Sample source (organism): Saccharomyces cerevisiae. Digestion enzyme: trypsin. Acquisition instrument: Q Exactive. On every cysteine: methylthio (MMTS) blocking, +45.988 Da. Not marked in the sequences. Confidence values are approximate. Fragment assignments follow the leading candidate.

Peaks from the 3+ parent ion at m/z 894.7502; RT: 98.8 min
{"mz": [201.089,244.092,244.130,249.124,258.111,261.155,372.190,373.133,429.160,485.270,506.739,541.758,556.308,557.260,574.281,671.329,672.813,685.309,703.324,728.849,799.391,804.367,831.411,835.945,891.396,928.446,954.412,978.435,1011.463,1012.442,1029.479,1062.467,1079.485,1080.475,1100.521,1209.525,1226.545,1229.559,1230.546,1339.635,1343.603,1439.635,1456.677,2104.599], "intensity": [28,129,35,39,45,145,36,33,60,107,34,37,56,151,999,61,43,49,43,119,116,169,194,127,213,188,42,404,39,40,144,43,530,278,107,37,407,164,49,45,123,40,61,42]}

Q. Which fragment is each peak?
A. QD internal = 244.092, y2-NH3 = 244.130, FT internal = 249.124, y2 = 261.155, b3 = 372.190, DQE internal = 373.133, b4 = 485.270, b9-NH3(2+) = 506.739, b10-H2O(2+) = 541.758, b5 = 556.308, y5-NH3 = 557.260, y5 = 574.281, b6 = 671.329, y6-H2O = 685.309, y6 = 703.324, b13(2+) = 728.849, b7 = 799.391, y7 = 804.367, y8 = 891.396, b8 = 928.446, y9 = 978.435, b9-H2O = 1011.463, b9-NH3 = 1012.442, b9 = 1029.479, y10-NH3 = 1062.467, y10 = 1079.485, b10 = 1100.521, y11-NH3 = 1209.525, y11 = 1226.545, b11 = 1229.559, y12 = 1339.635, b12 = 1343.603, b13 = 1456.677

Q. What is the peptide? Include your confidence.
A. KQDIADQETAENLFTSSTEPSENK (0.99)

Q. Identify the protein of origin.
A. COPII coat assembly protein SEC16 (SEC16, P48415), residues 273 to 296.

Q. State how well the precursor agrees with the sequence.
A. Theoretical m/z 894.7507; mass error -0.6 ppm.

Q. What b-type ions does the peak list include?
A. b3, b4, b5, b6, b7, b8, b9, b10, b11, b12 and b13.

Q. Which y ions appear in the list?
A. y2, y5, y6, y7, y8, y9, y10, y11 and y12.